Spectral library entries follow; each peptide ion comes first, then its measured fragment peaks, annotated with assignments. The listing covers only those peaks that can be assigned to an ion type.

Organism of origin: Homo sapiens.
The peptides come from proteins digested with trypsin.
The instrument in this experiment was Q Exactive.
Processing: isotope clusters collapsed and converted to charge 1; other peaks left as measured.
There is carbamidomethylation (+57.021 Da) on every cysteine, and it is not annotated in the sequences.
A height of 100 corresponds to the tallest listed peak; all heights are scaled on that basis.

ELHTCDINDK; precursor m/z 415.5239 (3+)
<peaks>
110.071	43.2 <imm H>
129.102	89.8 <y1-18>
130.086	44.2 <y1-17>
147.112	65.6 <y1>
262.140	16.1 <y2>
359.154	26.2 <y3-17>
362.180	22.9 <b3-18>
376.181	100.0 <y3>
463.227	43.1 <b4-18>
489.260	33.9 <y4>
604.289	15.1 <y5>
623.260	20.3 <b5-18>
738.285	44.5 <b6-18>
</peaks>
Confidence in the match: high, 99%

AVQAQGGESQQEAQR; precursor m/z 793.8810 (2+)
<peaks>
101.071	28.1 <imm Q>
143.117	21.6 <a2>
171.112	23.8 <b2>
172.106	3.5 <QA-28 internal>
175.118	13.9 <y1>
200.102	10.3 <QA internal>
299.173	9.6 <b3>
370.207	16.9 <b4>
374.214	10.2 <y3>
503.253	11.2 <y4>
600.269	5.2 <y11-18^2+>
631.314	9.5 <y5>
699.825	7.3 <y13-18^2+>
846.396	16.0 <y7>
1032.464	27.4 <y9>
1089.487	100.0 <y10>
1200.528	14.7 <y11-17>
1217.553	25.2 <y11>
1288.579	32.3 <y12>
</peaks>
Confidence in the match: high, 99%

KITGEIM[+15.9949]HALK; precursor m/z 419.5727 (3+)
<peaks>
102.055	8.9 <imm E>
110.071	17.9 <imm H>
129.102	100.0 <y1-18>
130.086	25.6 <y1-17>
147.112	40.2 <y1>
468.290	7.4 <y4>
529.293	7.5 <b5>
914.472	9.5 <y8>
997.509	7.8 <b9>
1015.524	25.3 <y9>
</peaks>
Confidence in the match: high, 99%

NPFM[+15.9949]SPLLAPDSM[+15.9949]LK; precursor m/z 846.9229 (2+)
<peaks>
120.080	59.3 <imm F>
129.102	22.6 <y1-18>
147.112	22.5 <y1>
184.107	18.7 <a2>
212.102	29.5 <b2>
341.159	18.2 <b3-18>
342.141	17.7 <b3-17>
359.167	23.9 <b3>
392.165	27.4 <PFM[+15.9949] internal>
397.208	18.7 <LAPD internal>
494.262	28.4 <y4>
506.204	28.7 <b4>
593.233	24.0 <b5>
642.343	37.0 <y6-64>
706.341	66.0 <y6>
777.376	47.6 <y7>
890.458	31.6 <y8>
1036.601	55.6 <y10-64>
1100.598	100.0 <y10>
1123.633	39.5 <y11-64>
1187.629	53.2 <y11>
1270.664	25.4 <y12-64>
1334.659	18.8 <y12>
</peaks>
Confidence in the match: high, 99%